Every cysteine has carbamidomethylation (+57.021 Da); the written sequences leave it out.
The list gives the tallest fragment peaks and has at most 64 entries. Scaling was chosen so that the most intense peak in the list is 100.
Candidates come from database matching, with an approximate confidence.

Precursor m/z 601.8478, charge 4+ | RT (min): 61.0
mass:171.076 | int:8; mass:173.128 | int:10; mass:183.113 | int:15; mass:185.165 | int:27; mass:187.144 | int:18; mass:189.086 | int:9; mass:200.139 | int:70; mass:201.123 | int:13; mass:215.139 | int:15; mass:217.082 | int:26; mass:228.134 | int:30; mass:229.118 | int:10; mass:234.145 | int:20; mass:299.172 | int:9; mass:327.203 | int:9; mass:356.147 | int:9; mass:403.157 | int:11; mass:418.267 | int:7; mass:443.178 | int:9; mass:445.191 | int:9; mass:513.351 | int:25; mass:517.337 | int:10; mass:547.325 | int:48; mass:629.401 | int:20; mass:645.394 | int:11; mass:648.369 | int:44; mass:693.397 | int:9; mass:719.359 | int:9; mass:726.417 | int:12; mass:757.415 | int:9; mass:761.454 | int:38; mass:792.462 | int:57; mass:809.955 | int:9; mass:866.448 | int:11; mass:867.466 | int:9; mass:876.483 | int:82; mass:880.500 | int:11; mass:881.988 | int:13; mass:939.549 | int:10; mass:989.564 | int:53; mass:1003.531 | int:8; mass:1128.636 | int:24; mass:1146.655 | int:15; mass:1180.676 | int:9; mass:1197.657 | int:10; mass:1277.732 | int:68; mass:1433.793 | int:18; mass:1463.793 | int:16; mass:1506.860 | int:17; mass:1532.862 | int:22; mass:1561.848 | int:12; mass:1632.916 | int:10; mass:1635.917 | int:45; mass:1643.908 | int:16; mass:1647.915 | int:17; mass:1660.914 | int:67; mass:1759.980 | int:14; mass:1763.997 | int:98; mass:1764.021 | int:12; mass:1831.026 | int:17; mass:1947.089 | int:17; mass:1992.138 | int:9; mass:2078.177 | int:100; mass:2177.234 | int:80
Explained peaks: 234.145 = y2 +SK | 418.267 = y4 +AL | 517.337 = y5 +V | 645.394 = y6 +Q | 1506.860 = y13 | 1635.917 = y14 +E | 1764.021 = y15 +K | 2078.177 = y18 +SNI | 693.397 = y18+++ | 2177.234 = y19 +V | 726.417 = y19+++ | 228.134 = b2 +NL | 327.203 = b3 +V | 648.369 = b11++ | 1660.914 = b14 +LDH | 1759.980 = b15 +V | 880.500 = b15++ | 201.123 = y4-NH3++ | 809.955 = y14-NH3++ | 1277.732 = b11-H2O | 1643.908 = b14-NH3 | 200.139 = a2 | 1632.916 = a14 | 229.118 = internal LD | 299.172 = internal QVA
Interpretation: NLVSNIKEQLRLDHVQVALSK - almost certain
Theoretical neutral mass: 2403.3598 Da | Matched intensity: 45% | Bonds covered: 11 of 20 | Protein's organism: Candida albicans | Order not fixed by the main ion series: N1-L2, S4-I6, Q9-R11, L12-H14, A18-L19, S20-K21

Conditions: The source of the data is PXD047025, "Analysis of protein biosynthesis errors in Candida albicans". Source organism: Candida albicans. Recorded for this sample: strain: T0; genotype: wild type; material: cells; medium: YPD; time: exponential phase (OD 1.0-1.5). The sample was digested using trypsin. MS instrument: Q Exactive.